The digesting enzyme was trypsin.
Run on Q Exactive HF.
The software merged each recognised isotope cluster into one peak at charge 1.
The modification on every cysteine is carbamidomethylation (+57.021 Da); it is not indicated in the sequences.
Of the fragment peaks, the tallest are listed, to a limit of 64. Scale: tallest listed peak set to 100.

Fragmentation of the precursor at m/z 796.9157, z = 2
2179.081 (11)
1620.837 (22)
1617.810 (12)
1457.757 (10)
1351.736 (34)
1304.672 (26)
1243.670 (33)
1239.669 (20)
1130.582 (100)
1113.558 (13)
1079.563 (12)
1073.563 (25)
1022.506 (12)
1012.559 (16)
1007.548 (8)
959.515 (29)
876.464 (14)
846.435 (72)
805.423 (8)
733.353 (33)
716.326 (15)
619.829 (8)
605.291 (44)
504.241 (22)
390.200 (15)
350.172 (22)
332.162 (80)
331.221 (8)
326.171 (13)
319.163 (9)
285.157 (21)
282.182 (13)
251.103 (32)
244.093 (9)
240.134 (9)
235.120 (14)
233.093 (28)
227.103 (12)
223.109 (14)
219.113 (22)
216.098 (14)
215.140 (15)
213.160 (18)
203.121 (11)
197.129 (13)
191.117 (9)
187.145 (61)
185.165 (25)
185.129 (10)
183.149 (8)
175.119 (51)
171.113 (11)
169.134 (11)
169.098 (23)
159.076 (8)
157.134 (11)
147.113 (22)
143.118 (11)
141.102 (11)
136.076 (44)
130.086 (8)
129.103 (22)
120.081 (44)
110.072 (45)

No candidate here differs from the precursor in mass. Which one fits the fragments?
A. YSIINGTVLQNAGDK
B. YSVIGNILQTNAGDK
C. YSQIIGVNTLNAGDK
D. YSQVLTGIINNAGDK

Best fit: B
Matched b and y ions: 5 for A, 13 for B, 5 for C and 5 for D.

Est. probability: 0.99
Ions assigned: [(147.113, "y1"), (319.163, "y3"), (390.200, "y4"), (504.241, "y5"), (605.291, "y6"), (733.353, "y7"), (846.435, "y8"), (959.515, "y9"), (1073.563, "y10"), (1130.582, "y11"), (1243.670, "y12"), (251.103, "b2"), (350.172, "b3"), (129.103, "y1-18"), (130.086, "y1-17"), (716.326, "y7-17"), (1113.558, "y11-17"), (233.093, "b2-18"), (332.162, "b3-18"), (223.109, "a2"), (143.118, "int IG-28"), (171.113, "int IG"), (185.165, "int VI-28"), (213.160, "int VI"), (216.098, "int TN"), (244.093, "int AGD"), (285.157, "int IGN"), (136.076, "imm(Y)")]